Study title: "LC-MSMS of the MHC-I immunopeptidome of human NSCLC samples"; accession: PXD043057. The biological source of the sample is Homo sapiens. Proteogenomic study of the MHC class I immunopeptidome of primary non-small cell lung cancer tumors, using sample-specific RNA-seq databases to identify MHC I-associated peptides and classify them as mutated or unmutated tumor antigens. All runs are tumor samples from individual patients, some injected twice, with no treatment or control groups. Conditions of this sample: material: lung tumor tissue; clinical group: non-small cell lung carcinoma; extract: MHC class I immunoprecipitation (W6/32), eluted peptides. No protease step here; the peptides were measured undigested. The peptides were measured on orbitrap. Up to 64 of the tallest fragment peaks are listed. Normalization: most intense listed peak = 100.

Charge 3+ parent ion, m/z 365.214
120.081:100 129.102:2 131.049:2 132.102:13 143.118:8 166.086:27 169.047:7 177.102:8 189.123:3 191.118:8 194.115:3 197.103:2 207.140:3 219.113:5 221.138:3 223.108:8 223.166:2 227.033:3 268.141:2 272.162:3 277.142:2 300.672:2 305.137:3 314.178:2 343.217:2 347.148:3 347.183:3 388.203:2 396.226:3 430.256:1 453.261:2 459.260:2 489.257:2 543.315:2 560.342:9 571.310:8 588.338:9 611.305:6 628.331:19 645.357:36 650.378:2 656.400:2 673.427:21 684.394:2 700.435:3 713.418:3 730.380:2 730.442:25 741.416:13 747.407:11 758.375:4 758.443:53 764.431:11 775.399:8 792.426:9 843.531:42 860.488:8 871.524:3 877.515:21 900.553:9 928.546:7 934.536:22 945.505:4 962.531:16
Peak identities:
| m/z | ion |
|---|---|
| 166.086 | y1 |
| 223.108 | y2 |
| 221.138 | b4++ |
| 588.338 | b5 |
| 758.443 | b7 |
| 871.524 | b8 |
| 928.546 | b9 |
| 197.103 | b2-NH3 |
| 571.310 | b5-NH3 |
| 684.394 | b6-NH3 |
| 741.416 | b7-NH3 |
| 560.342 | a5 |
| 730.442 | a7 |
| 843.531 | a8 |
| 900.553 | a9 |
| 120.081 | F immonium |
Interpretation: GRRAFIGIGF (prob. 0.60) / QRFGRFLGL (prob. 0.40)